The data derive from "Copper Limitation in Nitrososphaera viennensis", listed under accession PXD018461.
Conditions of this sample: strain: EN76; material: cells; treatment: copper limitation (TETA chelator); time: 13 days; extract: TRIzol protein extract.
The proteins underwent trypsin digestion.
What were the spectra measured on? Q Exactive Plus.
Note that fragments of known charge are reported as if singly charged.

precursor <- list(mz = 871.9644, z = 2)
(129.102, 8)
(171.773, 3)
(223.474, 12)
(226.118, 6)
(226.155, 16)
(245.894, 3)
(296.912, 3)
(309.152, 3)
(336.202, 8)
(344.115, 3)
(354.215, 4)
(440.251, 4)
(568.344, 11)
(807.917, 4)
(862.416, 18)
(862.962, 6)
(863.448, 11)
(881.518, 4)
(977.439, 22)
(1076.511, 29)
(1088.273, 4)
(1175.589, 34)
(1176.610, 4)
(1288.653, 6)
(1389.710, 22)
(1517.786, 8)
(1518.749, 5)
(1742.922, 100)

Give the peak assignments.
1742.922,precursor
1175.589,y11
1076.511,y10
1389.710,y13
977.439,y9
862.416,y8
226.155,b2
863.448,precursor-17^2
568.344,b5
336.202,b3-18
1517.786,y14
1288.653,y12
862.962,precursor-18^2
226.118,int(PQ)
354.215,b3
440.251,int(PQTI)
807.917,y15^2
881.518,b8

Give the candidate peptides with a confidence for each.
KPQTIVVDATNC(cam)IAGR - 0.99

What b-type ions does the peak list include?
b2, b3, b5 and b8.